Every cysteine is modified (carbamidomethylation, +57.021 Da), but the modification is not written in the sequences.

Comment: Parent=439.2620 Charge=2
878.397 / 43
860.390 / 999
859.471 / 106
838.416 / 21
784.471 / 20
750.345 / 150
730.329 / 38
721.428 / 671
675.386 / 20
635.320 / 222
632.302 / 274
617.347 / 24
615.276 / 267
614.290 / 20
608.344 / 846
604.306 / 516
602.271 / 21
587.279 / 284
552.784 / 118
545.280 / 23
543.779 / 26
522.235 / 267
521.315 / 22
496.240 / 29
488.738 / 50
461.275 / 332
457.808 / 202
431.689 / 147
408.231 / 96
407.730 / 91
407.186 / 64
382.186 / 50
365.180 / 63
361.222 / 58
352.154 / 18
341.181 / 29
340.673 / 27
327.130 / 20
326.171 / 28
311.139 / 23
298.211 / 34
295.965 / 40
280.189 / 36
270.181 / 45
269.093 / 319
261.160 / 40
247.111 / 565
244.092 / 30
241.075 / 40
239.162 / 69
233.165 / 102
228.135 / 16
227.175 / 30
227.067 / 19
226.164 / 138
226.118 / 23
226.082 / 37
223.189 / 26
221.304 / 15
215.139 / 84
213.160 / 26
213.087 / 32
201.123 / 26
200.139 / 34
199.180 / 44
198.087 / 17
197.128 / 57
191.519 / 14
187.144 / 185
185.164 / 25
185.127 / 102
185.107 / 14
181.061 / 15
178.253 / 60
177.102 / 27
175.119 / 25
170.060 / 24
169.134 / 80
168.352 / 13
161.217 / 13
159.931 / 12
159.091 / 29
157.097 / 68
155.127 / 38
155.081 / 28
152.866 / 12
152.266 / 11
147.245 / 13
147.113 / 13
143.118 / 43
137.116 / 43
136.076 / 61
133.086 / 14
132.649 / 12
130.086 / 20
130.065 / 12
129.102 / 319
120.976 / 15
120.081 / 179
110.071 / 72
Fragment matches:
y1 +R(+10) 185.127
y2 +L 298.211
y3 +Y 461.275
y4 +F 608.344
y5 +I 721.428
b2 +GV 157.097
b3 +I 270.181
b6-H2O 675.386
a2 129.102
imm. F 120.081
imm. Y 136.076
Proposed peptide: GVIFYLR(+10) (prob. 0.98)
Theoretical neutral mass: 876.5097 Da | Precursor error: -0.3 ppm | Share of listed intensity explained: 27% | Cleavages seen: 5 of 6 | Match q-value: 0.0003 | Measured neutral mass: 876.509 Da | Order not shown by the fragments: G1-V2

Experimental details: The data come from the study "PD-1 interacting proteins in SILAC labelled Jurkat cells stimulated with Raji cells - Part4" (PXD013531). Organism(s): Homo sapiens. Jurkat-PD-1-OST cells mixed with SILAC heavy (Lys8/Arg10) Raji cells plus SEE, lysed in n-dodecyl-β-maltoside, Strep-Tactin affinity purification, trypsin digestion; Orbitrap Fusion Lumos HCD data-dependent acquisition. For digestion, trypsin was used. Instrument = Orbitrap Fusion Lumos. The peak lists were processed by MaxQuant, which moves fragments of known charge to their 1+ m/z.